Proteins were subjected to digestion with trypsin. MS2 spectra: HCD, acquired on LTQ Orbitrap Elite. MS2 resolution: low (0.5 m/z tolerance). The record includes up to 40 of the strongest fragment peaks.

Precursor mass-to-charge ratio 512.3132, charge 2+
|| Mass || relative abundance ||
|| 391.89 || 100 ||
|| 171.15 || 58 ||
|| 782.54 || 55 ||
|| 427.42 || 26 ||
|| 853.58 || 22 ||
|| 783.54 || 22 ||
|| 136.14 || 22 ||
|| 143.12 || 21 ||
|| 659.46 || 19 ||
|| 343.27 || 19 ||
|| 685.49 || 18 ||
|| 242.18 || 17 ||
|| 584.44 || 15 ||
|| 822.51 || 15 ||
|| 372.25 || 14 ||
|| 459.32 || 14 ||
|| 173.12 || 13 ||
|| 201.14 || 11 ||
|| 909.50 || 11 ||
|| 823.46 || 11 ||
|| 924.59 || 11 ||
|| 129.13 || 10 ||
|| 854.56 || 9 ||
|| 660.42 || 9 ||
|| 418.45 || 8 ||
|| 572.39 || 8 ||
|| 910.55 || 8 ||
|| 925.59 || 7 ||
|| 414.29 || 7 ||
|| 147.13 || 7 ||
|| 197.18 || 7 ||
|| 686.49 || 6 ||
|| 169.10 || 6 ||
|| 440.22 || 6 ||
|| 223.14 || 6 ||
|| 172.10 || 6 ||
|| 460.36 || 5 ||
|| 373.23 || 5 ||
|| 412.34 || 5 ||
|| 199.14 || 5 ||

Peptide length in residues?
11 residues.

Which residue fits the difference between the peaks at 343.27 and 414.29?
Here the gap is 71.02, a match for alanine (A) with its residue mass of 71.04.

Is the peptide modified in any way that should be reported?
No.

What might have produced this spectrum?
VAAPTGLAPVK
Assignment confidence: 99%

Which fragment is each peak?
- y1-H2O, 129.13
- a2, 143.12
- y1, 147.13
- b2, 171.15
- b3, 242.18
- y3, 343.27
- y8²⁺, 391.89
- a5, 412.34
- y4, 414.29
- y9-H2O²⁺, 418.45
- y9²⁺, 427.42
- b5, 440.22
- y6, 584.44
- y7, 685.49
- y7 isotope, 686.49
- y8, 782.54
- y8 isotope, 783.54
- y9, 853.58
- y9 isotope, 854.56
- y10, 924.59
- y10 isotope, 925.59

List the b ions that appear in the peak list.
b2, b3 and b5.

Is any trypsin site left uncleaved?
No missed cleavages.